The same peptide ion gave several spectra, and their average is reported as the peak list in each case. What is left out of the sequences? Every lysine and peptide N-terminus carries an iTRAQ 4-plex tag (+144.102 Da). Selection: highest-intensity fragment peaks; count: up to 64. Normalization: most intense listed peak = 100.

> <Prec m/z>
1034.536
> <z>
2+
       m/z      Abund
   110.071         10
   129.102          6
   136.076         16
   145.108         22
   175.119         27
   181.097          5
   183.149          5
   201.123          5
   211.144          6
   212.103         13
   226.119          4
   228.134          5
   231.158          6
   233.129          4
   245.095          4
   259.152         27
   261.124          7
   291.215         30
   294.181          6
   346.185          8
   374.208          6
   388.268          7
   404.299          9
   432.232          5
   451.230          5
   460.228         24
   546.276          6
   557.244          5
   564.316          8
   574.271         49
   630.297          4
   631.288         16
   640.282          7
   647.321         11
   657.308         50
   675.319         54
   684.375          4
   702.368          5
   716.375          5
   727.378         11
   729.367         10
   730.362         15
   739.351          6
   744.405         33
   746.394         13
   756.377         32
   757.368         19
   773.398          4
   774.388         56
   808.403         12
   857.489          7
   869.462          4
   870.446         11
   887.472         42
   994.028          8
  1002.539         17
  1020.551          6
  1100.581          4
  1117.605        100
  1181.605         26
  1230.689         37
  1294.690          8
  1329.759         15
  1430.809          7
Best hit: NSNNTVLPYLPM(+15.99)LFER
Estimated confidence: very strong, 99%
Elemental formula: C90[13C]3H146N23[15N]O27S; Theoretical neutral mass: 2067.0581 Da; Share of listed intensity explained: 80%; Order not fixed by the main ion series: P8-L10, P11-M12, F14-E15
Peak assignments:
136.076  imm(Y)
145.108  intact tag
175.119  y1
183.149  internal LP-CO
201.123  internal TV
211.144  internal LP
231.158  a1
233.129  internal PY-CO
245.095  internal PM(+15.99)
259.152  b1
261.124  internal PY
346.185  b2
374.208  internal LPY
432.232  a3
451.230  y3
460.228  b3
546.276  a4
557.244  b4-NH3
564.316  y4
574.271  b4
647.321  a5
657.308  b5-H2O
675.319  b5
744.405  y6-CH4SO
746.394  a6
756.377  b6-H2O
757.368  b6-NH3
774.388  b6
808.403  y6
857.489  y7-CH4SO
869.462  b7-H2O
870.446  b7-NH3
887.472  b7
1002.539  p-CH4SO^2
1020.551  y8-CH4SO
1117.605  y9-CH4SO
1181.605  y9
1230.689  y10-CH4SO
1294.690  y10
1329.759  y11-CH4SO
1430.809  y12-CH4SO

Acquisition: Source species: Plasmodium falciparum. MS/MS fragmentation: HCD.